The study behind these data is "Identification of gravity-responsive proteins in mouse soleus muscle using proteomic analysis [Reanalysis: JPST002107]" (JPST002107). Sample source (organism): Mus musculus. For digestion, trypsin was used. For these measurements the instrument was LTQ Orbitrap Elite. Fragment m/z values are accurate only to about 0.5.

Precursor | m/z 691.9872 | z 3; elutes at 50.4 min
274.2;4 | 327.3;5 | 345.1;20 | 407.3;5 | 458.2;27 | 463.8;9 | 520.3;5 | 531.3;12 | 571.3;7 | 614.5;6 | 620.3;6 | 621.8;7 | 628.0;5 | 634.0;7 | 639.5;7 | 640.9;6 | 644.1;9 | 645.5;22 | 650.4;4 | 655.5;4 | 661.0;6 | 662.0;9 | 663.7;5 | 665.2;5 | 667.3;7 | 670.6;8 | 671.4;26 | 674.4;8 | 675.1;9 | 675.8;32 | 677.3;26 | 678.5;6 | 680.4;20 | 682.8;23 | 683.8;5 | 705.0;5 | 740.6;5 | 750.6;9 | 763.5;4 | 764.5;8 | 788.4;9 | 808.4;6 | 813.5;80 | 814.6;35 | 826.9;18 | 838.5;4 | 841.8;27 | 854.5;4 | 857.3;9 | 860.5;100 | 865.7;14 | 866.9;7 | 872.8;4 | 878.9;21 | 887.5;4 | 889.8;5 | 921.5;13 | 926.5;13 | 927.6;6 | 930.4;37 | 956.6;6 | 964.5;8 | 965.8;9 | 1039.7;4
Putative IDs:
1) (cam)-SAETEKEMATMKEEFQK: 70%
2) SAE(cam)TEKEMATMKEEFQK: 5%
These differ only in where the modification sits.
Observed mass: 2072.940 Da
Peaks accounted for (top candidate):
274.2;4 [n/a] | 327.3;5 [n/a] | 345.1;20 [b3] | 407.3;5 [n/a] | 458.2;27 [y11(3+)] | 463.8;9 [n/a] | 520.3;5 [n/a] | 531.3;12 [n/a] | 571.3;7 [n/a] | 614.5;6 [n/a] | 620.3;6 [n/a] | 621.8;7 [y10(2+)] | 628.0;5 [n/a] | 634.0;7 [n/a] | 639.5;7 [n/a] | 640.9;6 [n/a] | 644.1;9 [y16(3+)] | 645.5;22 [n/a] | 650.4;4 [n/a] | 655.5;4 [n/a] | 661.0;6 [n/a] | 662.0;9 [n/a] | 663.7;5 [n/a] | 665.2;5 [n/a] | 667.3;7 [n/a] | 670.6;8 [n/a] | 671.4;26 [n/a] | 674.4;8 [n/a] | 675.1;9 [n/a] | 675.8;32 [n/a] | 677.3;26 [y11-H2O(2+)] | 678.5;6 [n/a] | 680.4;20 [y5] | 682.8;23 [n/a] | 683.8;5 [n/a] | 705.0;5 [n/a] | 740.6;5 [n/a] | 750.6;9 [y12(2+)] | 763.5;4 [n/a] | 764.5;8 [n/a] | 788.4;9 [n/a] | 808.4;6 [y6] | 813.5;80 [n/a] | 814.6;35 [n/a] | 826.9;18 [b14(2+)] | 838.5;4 [n/a] | 841.8;27 [n/a] | 854.5;4 [n/a] | 857.3;9 [n/a] | 860.5;100 [n/a] | 865.7;14 [y14(2+)] | 866.9;7 [n/a] | 872.8;4 [n/a] | 878.9;21 [n/a] | 887.5;4 [n/a] | 889.8;5 [n/a] | 921.5;13 [n/a] | 926.5;13 [n/a] | 927.6;6 [n/a] | 930.4;37 [y15(2+)] | 956.6;6 [n/a] | 964.5;8 [b16(2+)] | 965.8;9 [y16(2+)] | 1039.7;4 [n/a]